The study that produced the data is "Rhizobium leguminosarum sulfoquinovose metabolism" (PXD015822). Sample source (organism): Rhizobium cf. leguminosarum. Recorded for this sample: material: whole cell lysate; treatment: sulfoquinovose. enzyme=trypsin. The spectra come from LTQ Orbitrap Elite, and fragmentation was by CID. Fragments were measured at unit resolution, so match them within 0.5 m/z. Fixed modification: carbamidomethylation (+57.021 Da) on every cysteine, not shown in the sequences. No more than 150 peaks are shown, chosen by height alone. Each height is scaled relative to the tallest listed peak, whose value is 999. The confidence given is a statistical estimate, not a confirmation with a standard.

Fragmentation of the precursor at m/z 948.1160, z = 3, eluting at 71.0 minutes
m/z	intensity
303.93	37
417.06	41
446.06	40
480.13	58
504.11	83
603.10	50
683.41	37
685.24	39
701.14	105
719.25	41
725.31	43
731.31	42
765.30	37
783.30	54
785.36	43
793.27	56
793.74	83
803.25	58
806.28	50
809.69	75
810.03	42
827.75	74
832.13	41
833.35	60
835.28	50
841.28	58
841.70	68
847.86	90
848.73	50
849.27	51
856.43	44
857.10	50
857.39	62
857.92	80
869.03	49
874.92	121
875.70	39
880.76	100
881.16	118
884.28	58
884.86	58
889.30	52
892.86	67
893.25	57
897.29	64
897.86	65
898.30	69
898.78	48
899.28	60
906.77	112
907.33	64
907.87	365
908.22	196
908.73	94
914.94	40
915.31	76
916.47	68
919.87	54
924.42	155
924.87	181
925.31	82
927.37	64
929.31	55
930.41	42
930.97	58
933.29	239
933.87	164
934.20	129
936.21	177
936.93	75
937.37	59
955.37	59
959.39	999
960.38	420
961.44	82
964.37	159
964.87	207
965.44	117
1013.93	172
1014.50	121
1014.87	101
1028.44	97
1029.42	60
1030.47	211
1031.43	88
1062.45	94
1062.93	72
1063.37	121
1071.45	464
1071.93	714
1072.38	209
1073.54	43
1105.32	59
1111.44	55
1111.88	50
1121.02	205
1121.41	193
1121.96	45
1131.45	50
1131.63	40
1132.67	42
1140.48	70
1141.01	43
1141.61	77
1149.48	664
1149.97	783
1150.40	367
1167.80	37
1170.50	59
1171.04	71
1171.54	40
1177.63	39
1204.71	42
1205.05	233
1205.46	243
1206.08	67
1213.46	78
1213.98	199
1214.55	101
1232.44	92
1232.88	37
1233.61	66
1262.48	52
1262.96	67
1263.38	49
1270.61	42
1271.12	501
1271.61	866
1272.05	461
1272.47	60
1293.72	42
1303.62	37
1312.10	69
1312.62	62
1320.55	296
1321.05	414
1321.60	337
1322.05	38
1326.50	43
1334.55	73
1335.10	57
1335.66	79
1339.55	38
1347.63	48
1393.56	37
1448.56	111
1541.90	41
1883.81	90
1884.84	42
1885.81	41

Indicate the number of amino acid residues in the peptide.
Residue count: 26.

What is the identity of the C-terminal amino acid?
R, that is, arginine.

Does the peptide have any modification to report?
None to report.

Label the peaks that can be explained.
m/z 959.39: y8
m/z 1149.97: y21++
m/z 1071.93: y19++
m/z 1271.12: y23++
m/z 960.38: y8 isotope
m/z 1321.05: y24++
m/z 907.87: y16++
m/z 1030.47: y9
m/z 964.87: y17++
m/z 1213.98: y22++
m/z 1121.41: y20++
m/z 924.87: y25+++
m/z 1013.93: y18++
m/z 881.16: y24+++
m/z 906.77: b17++
m/z 1448.56: y13
m/z 701.14: b7
m/z 1214.55: y11-H2O
m/z 1028.44: b10
m/z 1232.44: y11
m/z 1883.81: b18
m/z 1031.43: y9 isotope
m/z 793.74: y14++
m/z 504.11: y4
m/z 915.31: b9
m/z 857.39: y15++
m/z 1029.42: b10 isotope
m/z 1131.45: y10
m/z 1347.63: y12
m/z 856.43: b16++
m/z 1884.84: b18 isotope
m/z 731.31: y6
m/z 417.06: b4

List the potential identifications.
AMVDQGVDVLTQHTDTTAPMQVAEER
Probability: 99%

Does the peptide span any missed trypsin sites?
Count: 0.

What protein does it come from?
BMP family ABC transporter substrate-binding protein (A4U53_05850, A0A179BEV0, Rhizobium leguminosarum), residues 204 to 229; the same sequence is also encoded elsewhere (other genes: 8).